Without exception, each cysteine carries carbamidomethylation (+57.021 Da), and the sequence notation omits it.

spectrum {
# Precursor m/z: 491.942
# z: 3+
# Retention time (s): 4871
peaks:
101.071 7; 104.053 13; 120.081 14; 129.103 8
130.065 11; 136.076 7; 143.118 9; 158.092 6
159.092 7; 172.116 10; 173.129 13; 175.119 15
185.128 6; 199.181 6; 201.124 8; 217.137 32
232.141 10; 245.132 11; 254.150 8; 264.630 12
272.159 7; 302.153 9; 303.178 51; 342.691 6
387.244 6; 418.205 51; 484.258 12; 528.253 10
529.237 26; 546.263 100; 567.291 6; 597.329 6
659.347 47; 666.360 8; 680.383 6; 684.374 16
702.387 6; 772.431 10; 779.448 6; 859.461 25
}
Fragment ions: 175.119: y1, 232.141: y2, 303.178: y3, 418.205: y4, 546.263: y5, 659.347: y6, 772.431: y7, 859.461: y8, 245.132: b2, 302.153: b3, 702.387: b7, 158.092: y1-NH3, 528.253: y5-H2O, 529.237: y5-NH3, 264.630: y5-H2O++, 684.374: b7-H2O, 217.137: a2, 173.129: internal TV-CO, 201.124: internal TV, 254.150: internal GLT-H2O, 272.159: internal GLT, 101.071: immonium Q, 104.053: immonium M
Interpretation: MLGLTVSLIQDAGR, confident
Modified residues: none | Chemical formula: C63H112N18O20S | Theoretical neutral mass: 1472.8021 Da | Share of listed intensity explained: 79% | Protein: Peptidyl-tRNA hydrolase 2, mitochondrial (PTRH2, Q9Y3E5) | Protein positions: 135-148 | Observed mass: 1472.804 Da | Stretches of unproven order: M1-L2, L4-V6

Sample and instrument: Sample source (organism): Homo sapiens. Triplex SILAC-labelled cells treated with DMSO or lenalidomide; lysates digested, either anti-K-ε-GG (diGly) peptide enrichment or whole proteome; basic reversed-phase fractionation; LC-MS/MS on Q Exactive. The sample: extract: whole proteome; method: triplex SILAC (light/medium/heavy), basic reversed-phase fractionation, Q Exactive; silac mix: light DMSO, medium lenalidomide 1 uM, heavy lenalidomide 10 uM; fraction: 04. Protein digestion was performed with trypsin. The fragments were produced by HCD.